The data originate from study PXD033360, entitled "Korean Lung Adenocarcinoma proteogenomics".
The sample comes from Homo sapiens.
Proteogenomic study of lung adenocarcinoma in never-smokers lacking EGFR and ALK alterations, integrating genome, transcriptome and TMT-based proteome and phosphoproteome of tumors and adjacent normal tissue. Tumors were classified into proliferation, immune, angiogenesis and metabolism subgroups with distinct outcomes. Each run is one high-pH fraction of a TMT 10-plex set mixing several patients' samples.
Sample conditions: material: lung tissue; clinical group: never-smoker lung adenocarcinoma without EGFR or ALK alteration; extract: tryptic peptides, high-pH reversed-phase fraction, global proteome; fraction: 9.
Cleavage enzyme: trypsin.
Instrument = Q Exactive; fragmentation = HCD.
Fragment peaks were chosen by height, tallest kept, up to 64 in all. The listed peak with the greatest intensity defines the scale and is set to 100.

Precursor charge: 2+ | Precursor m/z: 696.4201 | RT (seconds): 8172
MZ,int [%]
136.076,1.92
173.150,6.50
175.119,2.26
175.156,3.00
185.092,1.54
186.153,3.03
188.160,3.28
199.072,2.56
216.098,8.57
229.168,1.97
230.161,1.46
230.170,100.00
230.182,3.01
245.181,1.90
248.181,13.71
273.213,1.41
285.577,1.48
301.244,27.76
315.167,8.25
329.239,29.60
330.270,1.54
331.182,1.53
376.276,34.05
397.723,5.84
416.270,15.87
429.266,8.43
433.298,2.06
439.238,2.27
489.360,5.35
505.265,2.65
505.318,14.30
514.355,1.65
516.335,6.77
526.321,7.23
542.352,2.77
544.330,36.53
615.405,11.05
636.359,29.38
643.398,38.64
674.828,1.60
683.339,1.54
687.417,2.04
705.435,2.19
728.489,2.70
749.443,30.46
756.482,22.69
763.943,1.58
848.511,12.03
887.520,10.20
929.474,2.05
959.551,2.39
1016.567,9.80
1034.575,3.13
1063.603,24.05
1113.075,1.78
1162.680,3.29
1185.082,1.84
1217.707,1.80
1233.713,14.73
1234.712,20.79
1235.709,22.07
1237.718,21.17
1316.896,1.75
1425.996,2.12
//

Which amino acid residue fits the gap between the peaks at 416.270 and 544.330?
With a residue mass of 128.059, glutamine (Q) matches the gap of 128.060.

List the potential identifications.
(tmt)-VSQVIMEK(tmt)
Assignment confidence: 99%

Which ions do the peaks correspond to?
216.098 [int SQ], 230.170 [intact tag], 301.244 [a_1+], 315.167 [int SQV], 329.239 [b_1+], 376.276 [y_1+], 416.270 [b_2+], 505.318 [y_2+], 516.335 [a_3+], 526.321 [b_3-H2O+], 544.330 [b_3+], 615.405 [a_4+], 636.359 [y_3+], 643.398 [b_4+], 687.417 [precursor-H2O++], 728.489 [a_5+], 749.443 [y_4+], 756.482 [b_5+], 848.511 [y_5+], 887.520 [b_6+], 959.551 [y_6-NH3+], 1016.567 [b_7+], 1063.603 [y_7+]

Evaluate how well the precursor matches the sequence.
The calculated m/z equals 696.4203; accordingly, the error equals -0.2 ppm.

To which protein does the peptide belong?
PC4 and SFRS1-interacting protein (PSIP1, O75475), residues 408 to 415.

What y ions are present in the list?
y1, y2, y3, y4, y5 and y7.

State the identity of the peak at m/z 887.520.
Peak at m/z 887.520, assigned b_6+: the first 6 residues (VSQVIM), charge 1+.